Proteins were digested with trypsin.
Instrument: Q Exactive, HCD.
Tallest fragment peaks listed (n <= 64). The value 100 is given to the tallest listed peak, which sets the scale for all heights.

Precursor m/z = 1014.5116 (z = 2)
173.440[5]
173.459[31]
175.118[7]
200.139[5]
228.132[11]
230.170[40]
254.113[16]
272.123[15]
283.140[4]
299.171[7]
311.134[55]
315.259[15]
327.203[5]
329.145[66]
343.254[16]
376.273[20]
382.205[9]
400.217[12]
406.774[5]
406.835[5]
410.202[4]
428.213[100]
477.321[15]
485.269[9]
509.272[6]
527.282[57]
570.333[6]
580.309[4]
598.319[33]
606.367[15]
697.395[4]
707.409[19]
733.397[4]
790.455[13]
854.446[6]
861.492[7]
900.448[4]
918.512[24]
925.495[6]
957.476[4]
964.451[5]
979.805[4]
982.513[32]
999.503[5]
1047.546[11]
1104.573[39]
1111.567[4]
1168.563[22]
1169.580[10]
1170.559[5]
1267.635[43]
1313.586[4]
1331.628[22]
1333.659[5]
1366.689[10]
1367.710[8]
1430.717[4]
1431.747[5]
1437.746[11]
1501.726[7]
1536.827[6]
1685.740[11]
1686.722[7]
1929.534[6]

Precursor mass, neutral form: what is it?
2027.009 Da, found by subtracting 1.00728 from the m/z and multiplying the difference by 2.

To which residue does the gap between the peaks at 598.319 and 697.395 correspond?
They sit 99.076 apart, and that matches valine (V) (residue mass 99.068).

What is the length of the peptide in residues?
Number of residues: 18.

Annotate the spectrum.
376.273 y1 +K(tmt), 477.321 y2 +T, 606.367 y3 +E, 707.409 y4 +T, 854.446 y5 +M(ox), 925.495 y6 +A, 982.513 y7 +G, 1111.567 y8 +E, 1168.563 y9 +G, 1331.628 y10 +Y, 1430.717 y11 +V, 1501.726 y12 +A, 272.123 b3 +(ac)-AGT, 329.145 b4 +G, 428.213 b5 +V, 527.282 b6 +V, 598.319 b7 +A, 697.395 b8 +V, 918.512 y7-CH4SO, 1047.546 y8-CH4SO, 1104.573 y9-CH4SO, 1267.635 y10-CH4SO, 1437.746 y12-CH4SO, 254.113 b3-H2O, 311.134 b4-H2O, 410.202 b5-H2O, 509.272 b6-H2O, 580.309 b7-H2O, 400.217 a5, 327.203 internal-GVVA, 230.170 tag ion

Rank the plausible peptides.
- (ac)-AGTGVVAVYGEGAM(ox)TETK(tmt): 99%

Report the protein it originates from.
Pyridoxal 5'-phosphate synthase subunit PDX1.1 (PDX11, O80448), residues 2 to 19 (not unique: other genes encoding it, 3).

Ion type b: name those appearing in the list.
b3, b4, b5, b6, b7 and b8.

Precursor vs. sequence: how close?
Calculated m/z 1014.5115 implies an error of +0.1 ppm.

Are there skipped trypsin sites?
None present.